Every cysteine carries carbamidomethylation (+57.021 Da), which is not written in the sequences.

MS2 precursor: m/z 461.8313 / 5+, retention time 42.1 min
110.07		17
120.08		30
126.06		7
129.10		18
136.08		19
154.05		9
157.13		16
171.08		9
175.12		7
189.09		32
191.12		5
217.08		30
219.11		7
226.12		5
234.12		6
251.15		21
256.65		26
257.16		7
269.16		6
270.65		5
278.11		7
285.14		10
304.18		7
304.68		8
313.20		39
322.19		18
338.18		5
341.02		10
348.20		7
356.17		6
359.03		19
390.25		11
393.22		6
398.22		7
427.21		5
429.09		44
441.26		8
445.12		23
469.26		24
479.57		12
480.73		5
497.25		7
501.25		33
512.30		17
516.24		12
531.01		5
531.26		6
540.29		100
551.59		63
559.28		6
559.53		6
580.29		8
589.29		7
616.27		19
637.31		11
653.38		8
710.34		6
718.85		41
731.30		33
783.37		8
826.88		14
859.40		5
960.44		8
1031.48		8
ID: ALHFAISEYNKATKDDYYR - 99%
Modifications: none; Matched intensity: 70%; Precursor neutral mass: 2304.120 Da
Assignments: 175.12 y1, 338.18 y2, 501.25 y3, 616.27 y4, 731.30 y5, 859.40 y6, 960.44 y7, 480.73 y7^2, 1031.48 y8, 516.24 y8^2, 580.29 y9^2, 637.31 y10^2, 718.85 y11^2, 479.57 y11^3, 783.37 y12^2, 826.88 y13^2, 551.59 y13^3, 589.29 y14^3, 322.19 b3, 469.26 b4, 540.29 b5, 270.65 b5^2, 653.38 b6, 710.34 y11-NH3^2, 304.18 b3-H2O, 157.13 a2, 441.26 a4, 512.30 a5, 189.09 internal SE-CO, 191.12 internal FA-CO, 217.08 internal SE, 219.11 internal FA, 251.15 internal LH, 278.11 internal YN, 285.14 internal HF, 356.17 internal HFA, 398.22 internal LHF, 110.07 Imm-H, 120.08 Imm-F, 136.08 Imm-Y

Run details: The analysed material came from Homo sapiens. Proteolysis was carried out with trypsin. The fragments were produced by HCD.